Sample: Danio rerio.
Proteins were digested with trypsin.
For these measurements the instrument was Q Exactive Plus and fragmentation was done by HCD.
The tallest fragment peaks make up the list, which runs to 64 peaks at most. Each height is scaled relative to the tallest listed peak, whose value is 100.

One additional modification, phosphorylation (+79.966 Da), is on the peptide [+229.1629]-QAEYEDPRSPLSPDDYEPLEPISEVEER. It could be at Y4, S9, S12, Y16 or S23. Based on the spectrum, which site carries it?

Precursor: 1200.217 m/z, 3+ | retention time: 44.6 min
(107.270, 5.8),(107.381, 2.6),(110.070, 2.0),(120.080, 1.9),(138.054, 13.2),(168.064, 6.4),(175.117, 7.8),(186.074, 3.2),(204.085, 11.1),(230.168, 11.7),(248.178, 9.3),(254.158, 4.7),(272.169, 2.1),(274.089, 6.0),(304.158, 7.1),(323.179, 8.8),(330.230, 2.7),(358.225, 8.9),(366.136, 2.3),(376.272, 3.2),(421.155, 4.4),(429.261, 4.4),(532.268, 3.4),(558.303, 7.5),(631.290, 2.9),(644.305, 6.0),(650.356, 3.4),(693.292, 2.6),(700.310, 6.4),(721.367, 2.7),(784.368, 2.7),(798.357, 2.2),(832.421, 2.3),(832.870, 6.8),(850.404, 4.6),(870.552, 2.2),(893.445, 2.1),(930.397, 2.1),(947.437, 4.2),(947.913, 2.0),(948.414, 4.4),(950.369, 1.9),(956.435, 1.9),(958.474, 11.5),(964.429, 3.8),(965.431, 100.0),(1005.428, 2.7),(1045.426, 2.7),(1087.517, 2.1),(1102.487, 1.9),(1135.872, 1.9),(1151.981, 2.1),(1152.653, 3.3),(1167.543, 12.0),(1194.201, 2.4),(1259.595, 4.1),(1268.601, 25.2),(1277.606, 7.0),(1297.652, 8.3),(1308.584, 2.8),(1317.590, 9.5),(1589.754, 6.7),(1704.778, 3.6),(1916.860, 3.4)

S9 bears the modification, and the peptide is [+229.1629]-QAEYEDPRS[+79.9663]PLSPDDYEPLEPISEVEER. Supporting ion data: b9 2+ at 693.292 and b11 2+ at 798.357. Fit: S9, not S12. The site that agrees with b5 at 850.404, b6 at 965.431 and y22 2+ at 1317.590 is S9 and not Y4. Take y13 at 1589.754, y14 at 1704.778 and y16 at 1916.860: this evidence fits S9 and not Y16.

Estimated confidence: confident
Peak labels: 965.431 b6, 1268.601 y22-H3PO4 2+, 1167.543 prec-H3PO4 3+, 230.168 whole tag, 958.474 y8, 1317.590 y22 2+, 358.225 b1, 1297.652 y11, 175.117 y1, 558.303 b3, 304.158 y2, 832.870 b12-H2O 2+, 1589.754 y13, 644.305 b9-H3PO4 2+, 254.158 internal PR, 850.404 b5, 948.414 b14 2+ iso1, 421.155 internal PRS[+79.9663], 429.261 b2, 1704.778 y14, 1916.860 y16, 532.268 y4, 631.290 internal PRS[+79.9663]PL, 1308.584 y22-H2O 2+, 1005.428 b15 2+, 721.367 b4, 330.230 a1, 693.292 b9 2+, 1194.201 prec-H2O 3+, 798.357 b11 2+, 1087.517 y9, 947.913 b14 2+, 956.435 b15-H3PO4 2+, 1102.487 b17-H3PO4 2+